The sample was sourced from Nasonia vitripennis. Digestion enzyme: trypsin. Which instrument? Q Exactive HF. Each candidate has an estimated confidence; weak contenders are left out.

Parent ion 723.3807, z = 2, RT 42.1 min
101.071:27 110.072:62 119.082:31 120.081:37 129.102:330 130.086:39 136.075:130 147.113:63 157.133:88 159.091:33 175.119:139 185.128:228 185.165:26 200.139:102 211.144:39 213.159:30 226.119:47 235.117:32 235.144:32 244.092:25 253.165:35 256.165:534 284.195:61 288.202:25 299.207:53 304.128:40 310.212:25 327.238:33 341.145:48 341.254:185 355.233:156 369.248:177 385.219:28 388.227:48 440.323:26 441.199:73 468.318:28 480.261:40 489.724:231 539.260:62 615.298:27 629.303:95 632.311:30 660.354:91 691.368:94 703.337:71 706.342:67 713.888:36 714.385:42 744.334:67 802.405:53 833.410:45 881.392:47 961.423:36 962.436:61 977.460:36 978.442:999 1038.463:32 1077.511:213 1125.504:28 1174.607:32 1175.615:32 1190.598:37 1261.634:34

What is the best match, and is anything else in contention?
* LAAIVPHDQYYR [secure, 99%]

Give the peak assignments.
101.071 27 Q immonium
110.072 62 H immonium
119.082 31 none
120.081 37 none
129.102 330 none
130.086 39 none
136.075 130 Y immonium
147.113 63 none
157.133 88 a2
159.091 33 none
175.119 139 y1
185.128 228 b2
185.165 26 int(IV-CO)
200.139 102 none
211.144 39 none
213.159 30 int(IV)
226.119 47 none
235.117 32 int(PH)
235.144 32 none
244.092 25 int(DQ)
253.165 35 none
256.165 534 b3
284.195 61 int(AIV)
288.202 25 none
299.207 53 none
304.128 40 none
310.212 25 int(IVP)
327.238 33 none
341.145 48 none
341.254 185 a4
355.233 156 int(AAIV)
369.248 177 b4
385.219 28 none
388.227 48 none
440.323 26 a5
441.199 73 y6^2+
468.318 28 b5
480.261 40 none
489.724 231 y7^2+
539.260 62 y8^2+
615.298 27 none
629.303 95 y4
632.311 30 none
660.354 91 none
691.368 94 none
703.337 71 none
706.342 67 none
713.888 36 none
714.385 42 none
744.334 67 y5
802.405 53 none
833.410 45 none
881.392 47 y6
961.423 36 y7-NH3
962.436 61 none
977.460 36 none
978.442 999 y7
1038.463 32 none
1077.511 213 y8
1125.504 28 none
1174.607 32 none
1175.615 32 none
1190.598 37 y9
1261.634 34 y10